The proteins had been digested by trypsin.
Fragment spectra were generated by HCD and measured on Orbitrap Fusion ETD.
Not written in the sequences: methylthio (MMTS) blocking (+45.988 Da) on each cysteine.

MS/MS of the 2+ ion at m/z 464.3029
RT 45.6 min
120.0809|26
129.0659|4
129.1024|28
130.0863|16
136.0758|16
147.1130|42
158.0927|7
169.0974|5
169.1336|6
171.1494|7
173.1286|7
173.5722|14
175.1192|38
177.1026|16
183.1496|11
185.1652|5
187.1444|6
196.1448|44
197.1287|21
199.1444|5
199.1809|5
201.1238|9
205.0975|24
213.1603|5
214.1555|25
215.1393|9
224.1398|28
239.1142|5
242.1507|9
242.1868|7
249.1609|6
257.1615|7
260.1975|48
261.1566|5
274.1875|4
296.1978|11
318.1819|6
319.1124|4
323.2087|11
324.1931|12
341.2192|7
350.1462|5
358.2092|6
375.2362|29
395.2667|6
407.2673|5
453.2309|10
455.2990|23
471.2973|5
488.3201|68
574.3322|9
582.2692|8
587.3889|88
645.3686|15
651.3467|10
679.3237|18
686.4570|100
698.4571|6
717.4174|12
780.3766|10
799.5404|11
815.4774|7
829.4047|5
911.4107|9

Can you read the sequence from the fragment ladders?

The neutral mass of the precursor (m/z 464.3029, 2+) is 926.591 Da.

y-ion ladder, read starting at the C-terminus, from H2O plus a proton (19.018):
y1 175.1192: +156.1014 = R
y2 274.1875: +99.0683 = V
y3 375.2362: +101.0487 = T
y4 488.3201: +113.0839 = L/I
y5 587.3889: +99.0688 = V
y6 686.4570: +99.0681 = V
y7 799.5404: +113.0834 = L/I
Step from the final y ion to the whole peptide (MH+): 128.06 = Q

b-ion series, N-terminus onward, starting at 1.007 (a proton):
b2 242.1507: +241.1434 = a gap (could be L/I + Q, in either order)
b3 341.2192: +99.0685 = V

With a calculated mass of 926.591 Da, QLVVLTVR is the matched peptide. Telling L from I takes more than these masses.

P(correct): 99%
Peak annotations: 686.4570 [y_6], 587.3889 [y_5], 488.3201 [y_4], 175.1192 [y_1], 375.2362 [y_3], 224.1398 [b_2-H2O], 214.1555 [a_2], 455.2990 [precursor-H2O^2], 197.1287 [LT-H2O internal], 324.1931 [b_3-NH3], 799.5404 [y_7], 323.2087 [b_3-H2O], 242.1507 [b_2], 215.1393 [LT internal], 201.1238 [TV internal], 257.1615 [y_2-NH3], 341.2192 [b_3], 158.0927 [y_1-NH3], 173.1286 [TV-CO internal], 171.1494 [VV-CO internal], 358.2092 [y_3-NH3], 187.1444 [LT-CO internal], 185.1652 [LV-CO internal], 471.2973 [y_4-NH3], 199.1444 [VV internal], 213.1603 [LV internal], 274.1875 [y_2]